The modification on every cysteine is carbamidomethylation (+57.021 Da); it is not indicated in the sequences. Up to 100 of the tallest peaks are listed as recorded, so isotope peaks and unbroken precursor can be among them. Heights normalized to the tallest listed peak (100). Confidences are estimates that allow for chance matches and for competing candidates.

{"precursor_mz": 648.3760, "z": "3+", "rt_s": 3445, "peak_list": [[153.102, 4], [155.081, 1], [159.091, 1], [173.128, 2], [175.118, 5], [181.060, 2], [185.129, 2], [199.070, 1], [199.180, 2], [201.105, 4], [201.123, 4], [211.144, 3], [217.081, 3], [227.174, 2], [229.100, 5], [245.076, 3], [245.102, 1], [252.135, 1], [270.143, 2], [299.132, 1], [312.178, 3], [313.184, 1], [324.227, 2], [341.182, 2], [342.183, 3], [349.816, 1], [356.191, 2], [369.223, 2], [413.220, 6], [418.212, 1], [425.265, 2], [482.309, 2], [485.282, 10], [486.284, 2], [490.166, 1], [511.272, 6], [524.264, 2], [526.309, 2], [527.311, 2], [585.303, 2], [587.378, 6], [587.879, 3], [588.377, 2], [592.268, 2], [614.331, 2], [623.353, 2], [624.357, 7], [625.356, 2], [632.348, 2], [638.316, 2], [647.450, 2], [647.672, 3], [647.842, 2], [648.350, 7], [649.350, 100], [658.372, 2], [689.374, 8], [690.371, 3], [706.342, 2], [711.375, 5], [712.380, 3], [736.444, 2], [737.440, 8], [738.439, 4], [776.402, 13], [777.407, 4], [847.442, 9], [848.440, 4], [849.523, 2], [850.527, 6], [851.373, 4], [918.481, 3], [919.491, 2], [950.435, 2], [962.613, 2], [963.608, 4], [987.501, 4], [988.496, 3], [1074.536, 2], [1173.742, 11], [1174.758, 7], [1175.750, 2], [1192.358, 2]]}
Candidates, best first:
#1 DEPMLAIPLLLLIAQHR, 99%
PTMs: none; Formula: C89H151N23O23S; Calculated monoisotopic mass: 1942.1074 Da; Mass error: -0.6 ppm; Bonds covered: 9 of 16; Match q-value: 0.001; Measured neutral mass: 1942.106 Da
Labelled peaks:
| m/z | ion |
|---|---|
| 175.118 | y1 |
| 217.081 | a2 |
| 245.076 | b2 |
| 312.178 | y2 |
| 313.184 | int. IAQ |
| 324.227 | int. IPL |
| 342.183 | int. PML |
| 369.223 | y6++ |
| 413.220 | int. PMLA |
| 482.309 | y8++ |
| 511.272 | y4 |
| 587.378 | y10++ |
| 587.879 | y10++ isotope |
| 588.377 | y10++ 2nd isotope |
| 623.353 | int. PMLAIP |
| 624.357 | y5 |
| 625.356 | y5 isotope |
| 737.440 | y6 |
| 738.439 | y6 isotope |
| 850.527 | y7 |
| 963.608 | y8 |
| 1173.742 | y10 |

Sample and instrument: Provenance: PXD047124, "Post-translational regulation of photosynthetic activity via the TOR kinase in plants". In terms of species, the sample is from Nicotiana benthamiana. Sample conditions: material: leaf; treatment: AZD-8055 (TOR inhibitor); dose: 10 µM. The digest was prepared with trypsin. Data were collected with HCD fragmentation on Q Exactive.